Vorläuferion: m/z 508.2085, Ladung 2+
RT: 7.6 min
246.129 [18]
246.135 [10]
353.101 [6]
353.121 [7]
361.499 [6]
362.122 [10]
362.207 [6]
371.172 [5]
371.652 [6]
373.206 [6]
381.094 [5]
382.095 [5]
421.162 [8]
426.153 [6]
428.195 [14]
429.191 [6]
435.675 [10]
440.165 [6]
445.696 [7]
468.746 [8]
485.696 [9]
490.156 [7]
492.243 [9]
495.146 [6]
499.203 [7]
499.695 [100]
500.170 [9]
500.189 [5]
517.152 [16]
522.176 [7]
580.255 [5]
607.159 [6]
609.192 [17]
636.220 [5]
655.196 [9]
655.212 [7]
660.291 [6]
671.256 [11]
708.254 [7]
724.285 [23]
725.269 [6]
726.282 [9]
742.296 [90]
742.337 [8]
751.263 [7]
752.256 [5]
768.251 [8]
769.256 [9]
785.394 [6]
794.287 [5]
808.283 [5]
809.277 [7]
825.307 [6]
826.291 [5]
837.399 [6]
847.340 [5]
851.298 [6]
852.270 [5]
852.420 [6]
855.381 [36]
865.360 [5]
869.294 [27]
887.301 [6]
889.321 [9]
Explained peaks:
362.207,y3+ +NTK
742.296,y5+ +Y[Phospho]H
371.652,y5++
855.381,y6+ +L
428.195,y6++
517.152,b3+ +C[Carbamidomethyl]LY[Phospho]
768.251,b5+ +HN
869.294,b6+ +T
724.285,y5-H2O+
725.269,y5-NH3+
851.298,b6-H2O+
852.270,b6-NH3+
426.153,b6-H2O++
246.129,a2+
499.203,parent-H2O++
499.695,parent-NH3++
Candidates:
  C[Carbamidomethyl]LY[Phospho]HNTK (99%)
Formula: C40H63N12O15PS
Calculated monoisotopic mass: 1014.3994 Da
Bonds covered: 6 of 6
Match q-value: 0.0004
From protein: WD repeat-containing protein 26 (WDR26, Q9H7D7)
Residues: 316-322
Taxon: Homo sapiens
Precursor neutral mass: 1014.402 Da

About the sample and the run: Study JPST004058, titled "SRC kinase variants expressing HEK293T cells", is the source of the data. The sample derives from Homo sapiens. The sample: strain: HEK293T; material: cell lysate; extract: TiO2 phosphopeptide enrichment. Protease used: trypsin.